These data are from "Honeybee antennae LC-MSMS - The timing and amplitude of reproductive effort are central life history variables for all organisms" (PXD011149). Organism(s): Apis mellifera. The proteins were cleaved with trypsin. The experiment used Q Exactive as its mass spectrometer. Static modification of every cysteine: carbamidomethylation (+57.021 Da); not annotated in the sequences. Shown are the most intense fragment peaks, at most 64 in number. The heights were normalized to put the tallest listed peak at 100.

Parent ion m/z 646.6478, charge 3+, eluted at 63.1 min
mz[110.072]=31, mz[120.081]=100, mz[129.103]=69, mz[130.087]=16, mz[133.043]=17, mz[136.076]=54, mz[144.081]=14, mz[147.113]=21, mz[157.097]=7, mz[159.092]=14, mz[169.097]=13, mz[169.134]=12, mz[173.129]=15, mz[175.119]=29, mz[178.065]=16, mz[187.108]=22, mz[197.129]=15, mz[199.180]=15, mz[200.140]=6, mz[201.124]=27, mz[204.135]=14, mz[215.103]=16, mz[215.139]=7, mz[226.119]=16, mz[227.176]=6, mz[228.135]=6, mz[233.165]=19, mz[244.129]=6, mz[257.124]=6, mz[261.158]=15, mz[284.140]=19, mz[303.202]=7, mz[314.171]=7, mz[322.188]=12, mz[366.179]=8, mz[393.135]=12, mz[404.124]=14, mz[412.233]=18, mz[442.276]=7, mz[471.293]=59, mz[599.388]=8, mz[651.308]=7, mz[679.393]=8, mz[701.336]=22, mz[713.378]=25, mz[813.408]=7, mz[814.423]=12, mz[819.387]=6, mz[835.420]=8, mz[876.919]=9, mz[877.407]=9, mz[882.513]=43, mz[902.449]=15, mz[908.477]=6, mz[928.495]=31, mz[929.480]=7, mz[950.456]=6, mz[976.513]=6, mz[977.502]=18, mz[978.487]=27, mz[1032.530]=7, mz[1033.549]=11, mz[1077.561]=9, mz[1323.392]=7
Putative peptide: CQDFYNDLPWKPAVGK
P(correct): 0.90
Other contenders: none found
Mods: only the fixed ones | Formula: C89H128N22O25S | Precursor mass error: +3.8 ppm | Matched intensity: 45% | Protein match: Laminin subunit beta-2 (LOC726736, A0A7M7H5U2) | Neutral mass: 1936.922 Da | Order not shown by the fragments: C1-D3, F4-L8, P9-W10, P12-A13
Identified fragments: imm. F 120.081; y1-H2O 129.103; y5 471.293; imm. Y 136.076; y8 882.513; y2-NH3 187.108; y1 147.113; int(PWK) 412.233; a1 133.043; y1-NH3 130.087; imm. W 159.092; b3 404.124; y2 204.135; y6 599.388; int(PWKPAV) 679.393; y3 303.202; int(AVG) 228.135